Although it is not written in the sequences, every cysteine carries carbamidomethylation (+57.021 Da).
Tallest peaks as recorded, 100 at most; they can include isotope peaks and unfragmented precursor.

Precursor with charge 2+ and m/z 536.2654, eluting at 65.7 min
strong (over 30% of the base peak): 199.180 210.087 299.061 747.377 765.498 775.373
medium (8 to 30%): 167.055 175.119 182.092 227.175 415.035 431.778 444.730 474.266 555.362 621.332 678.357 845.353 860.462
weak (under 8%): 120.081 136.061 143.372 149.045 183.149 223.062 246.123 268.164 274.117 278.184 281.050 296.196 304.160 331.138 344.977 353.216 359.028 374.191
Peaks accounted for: 175.119 y1 | 304.160 y2 | 474.266 y4 | 621.332 y5 | 678.357 y6 | 845.353 y7 | 227.175 b2 | 747.377 y7-98 | 374.191 y7-98^2+ | 860.462 y8-98 | 296.196 b3-98 | 353.216 b4-98 | 199.180 a2 | 120.081 imm. F
Best hit: LLS(+79.97)GFGLER (prob. 0.99)
Modifications: phosphorylation on S3 | Calculated monoisotopic mass: 1070.5162 Da | Precursor error: +0.1 ppm | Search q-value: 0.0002 | Protein match: Tensin-1 (TNS1, Q9HBL0) | Position in protein: 568-576 | Protein's organism: Homo sapiens | Neutral mass: 1070.516 Da | Order not fixed by the main ion series: G6-L7

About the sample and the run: The sample analysed here came from Homo sapiens. Recorded for this sample: material: cancer cell line. Proteins were digested with trypsin. Data were collected on Q Exactive Plus.